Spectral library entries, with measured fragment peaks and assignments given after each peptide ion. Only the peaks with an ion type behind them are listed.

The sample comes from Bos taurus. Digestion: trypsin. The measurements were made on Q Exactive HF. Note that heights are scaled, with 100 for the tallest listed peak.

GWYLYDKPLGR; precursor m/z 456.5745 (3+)
136.075 -- 100 (imm Y)
159.091 -- 13 (imm W)
175.119 -- 16 (y1)
216.116 -- 75 (a2)
232.139 -- 6 (y2)
285.689 -- 13 (y5^2+)
343.204 -- 10 (y6^2+)
345.223 -- 9 (y3)
392.178 -- 5 (int(LYD))
407.167 -- 5 (b3)
424.734 -- 54 (y7^2+)
442.276 -- 83 (y4)
481.275 -- 39 (y8^2+)
562.806 -- 30 (y9^2+)
570.372 -- 50 (y5)
685.397 -- 32 (y6)
848.459 -- 43 (y7)
Certainty: 0.99

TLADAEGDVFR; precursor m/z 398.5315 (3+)
84.045 -- 33 (imm E-H2O)
86.097 -- 100 (imm L/I)
88.040 -- 20 (imm D)
102.055 -- 66 (imm E)
120.081 -- 20 (imm F)
173.055 -- 15 (int(GD))
175.119 -- 37 (y1)
187.071 -- 10 (int(AD))
187.144 -- 42 (a2)
215.137 -- 17 (b2)
322.186 -- 55 (y2)
401.200 -- 9 (b4)
421.255 -- 44 (y3)
454.224 -- 13 (b5-H2O)
536.285 -- 16 (y4)
593.300 -- 39 (y5)
Certainty: 0.99